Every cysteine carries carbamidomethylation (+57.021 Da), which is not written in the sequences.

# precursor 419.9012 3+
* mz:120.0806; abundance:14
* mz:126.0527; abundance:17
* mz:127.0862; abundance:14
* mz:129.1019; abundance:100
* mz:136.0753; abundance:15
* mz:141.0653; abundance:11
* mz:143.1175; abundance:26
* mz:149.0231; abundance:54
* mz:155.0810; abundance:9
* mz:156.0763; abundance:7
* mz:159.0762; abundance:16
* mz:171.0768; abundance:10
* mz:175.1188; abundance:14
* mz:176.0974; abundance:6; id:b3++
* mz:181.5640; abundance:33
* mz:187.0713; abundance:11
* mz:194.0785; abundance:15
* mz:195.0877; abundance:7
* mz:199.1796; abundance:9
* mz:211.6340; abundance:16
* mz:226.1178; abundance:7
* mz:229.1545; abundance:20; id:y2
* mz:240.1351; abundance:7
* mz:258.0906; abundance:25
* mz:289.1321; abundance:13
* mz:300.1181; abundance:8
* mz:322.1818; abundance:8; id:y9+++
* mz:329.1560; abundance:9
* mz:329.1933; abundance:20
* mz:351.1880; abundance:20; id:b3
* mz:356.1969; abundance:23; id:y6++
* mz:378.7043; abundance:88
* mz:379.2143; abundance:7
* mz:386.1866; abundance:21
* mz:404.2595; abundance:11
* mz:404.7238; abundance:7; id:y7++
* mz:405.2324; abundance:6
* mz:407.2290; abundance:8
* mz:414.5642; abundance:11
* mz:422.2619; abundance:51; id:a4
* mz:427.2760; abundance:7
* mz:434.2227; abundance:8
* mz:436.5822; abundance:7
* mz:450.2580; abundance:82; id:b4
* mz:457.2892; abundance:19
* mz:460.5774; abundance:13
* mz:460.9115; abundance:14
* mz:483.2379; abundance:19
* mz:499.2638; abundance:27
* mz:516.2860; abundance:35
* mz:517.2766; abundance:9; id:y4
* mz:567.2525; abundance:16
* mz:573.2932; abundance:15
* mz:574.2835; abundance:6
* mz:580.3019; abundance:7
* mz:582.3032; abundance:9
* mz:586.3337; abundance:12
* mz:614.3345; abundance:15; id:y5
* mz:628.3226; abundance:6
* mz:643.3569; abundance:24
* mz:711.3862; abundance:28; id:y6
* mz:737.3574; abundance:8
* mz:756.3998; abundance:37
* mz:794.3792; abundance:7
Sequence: RHGVPPPCKPL
Probability: 99%
Next best: none found
Modifications: only the fixed ones
Error: +0.5 ppm
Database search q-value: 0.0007
Protein match: Tyrosine-protein phosphatase non-receptor type 23 (PTPN23, Q9H3S7)
Protein positions: 1459-1469
Taxon: Homo sapiens
Precursor neutral mass: 1256.682 Da
Specificity: one end was not made by the enzyme

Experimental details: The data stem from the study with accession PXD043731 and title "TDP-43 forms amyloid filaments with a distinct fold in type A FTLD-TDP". Organism(s): Homo sapiens. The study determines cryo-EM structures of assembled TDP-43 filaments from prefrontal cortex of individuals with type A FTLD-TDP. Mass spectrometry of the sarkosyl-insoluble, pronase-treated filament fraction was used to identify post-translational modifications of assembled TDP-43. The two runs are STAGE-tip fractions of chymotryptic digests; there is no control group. Peptides were produced with chymotrypsin as the protease. Acquisition details: instrument Orbitrap Eclipse, fragmentation HCD.